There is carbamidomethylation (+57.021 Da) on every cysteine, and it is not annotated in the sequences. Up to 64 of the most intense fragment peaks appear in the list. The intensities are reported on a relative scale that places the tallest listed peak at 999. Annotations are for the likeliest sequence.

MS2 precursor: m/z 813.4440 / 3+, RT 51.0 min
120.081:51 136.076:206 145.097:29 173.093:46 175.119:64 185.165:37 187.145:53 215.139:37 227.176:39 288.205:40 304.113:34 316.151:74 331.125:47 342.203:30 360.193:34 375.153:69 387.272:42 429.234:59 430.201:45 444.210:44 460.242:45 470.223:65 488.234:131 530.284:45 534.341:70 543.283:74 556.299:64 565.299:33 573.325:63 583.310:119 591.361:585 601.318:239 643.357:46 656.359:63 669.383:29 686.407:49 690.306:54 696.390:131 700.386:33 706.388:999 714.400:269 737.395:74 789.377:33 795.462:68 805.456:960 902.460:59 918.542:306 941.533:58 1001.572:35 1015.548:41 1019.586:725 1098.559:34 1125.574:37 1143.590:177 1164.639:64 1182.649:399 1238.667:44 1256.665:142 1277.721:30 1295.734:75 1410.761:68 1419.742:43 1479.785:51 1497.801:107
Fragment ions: 120.081: imm(F); 136.076: imm(Y); 145.097: a2; 173.093: b2; 175.119: y1; 187.145: internal-TL-CO; 215.139: internal-TL; 227.176: internal-LL; 288.205: y2; 304.113: internal-TSD; 316.151: internal-SDL; 331.125: internal-QSD; 342.203: internal-DLL; 375.153: b4; 387.272: y3; 429.234: internal-SDLL; 444.210: internal-QSDL; 460.242: a5; 470.223: b5-H2O; 488.234: b5; 534.341: y4; 573.325: a6; 583.310: b6-H2O; 591.361: y5; 601.318: b6; 686.407: a7; 696.390: b7-H2O; 706.388: y6; 714.400: b7; 795.462: b8-H2O; 805.456: y7; 918.542: y8; 941.533: b9; 1001.572: y9-H2O; 1019.586: y9; 1125.574: b11-H2O; 1143.590: b11; 1164.639: y10-H2O; 1182.649: y10; 1238.667: b12-H2O; 1256.665: b12; 1277.721: y11-H2O; 1295.734: y11; 1410.761: y12; 1419.742: b13; 1479.785: y13-H2O; 1497.801: y13
Peptide call: ATSDLLLVQSDLYTLVDGFVLR
Certainty: 0.99
Mods: none
Chemical formula: C111H180N26O35
Precursor mass error: -0.1 ppm
Cleavages seen: 18 of 21
Protein: UTP--glucose-1-phosphate uridylyltransferase (E5676_scaffold451G001650, A0A5D3BPF1)
Species: Cucumis melo
Residues whose order the peaks leave open: A1-T2, S3-D4, V8-Q9

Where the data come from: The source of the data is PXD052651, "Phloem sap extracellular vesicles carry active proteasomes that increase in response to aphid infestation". Organism of origin: Cucumis melo var. momordica. Recorded for this sample: material: phloem sap extracellular vesicles. Protein digestion was performed with trypsin. The spectra were recorded on TripleTOF 5600.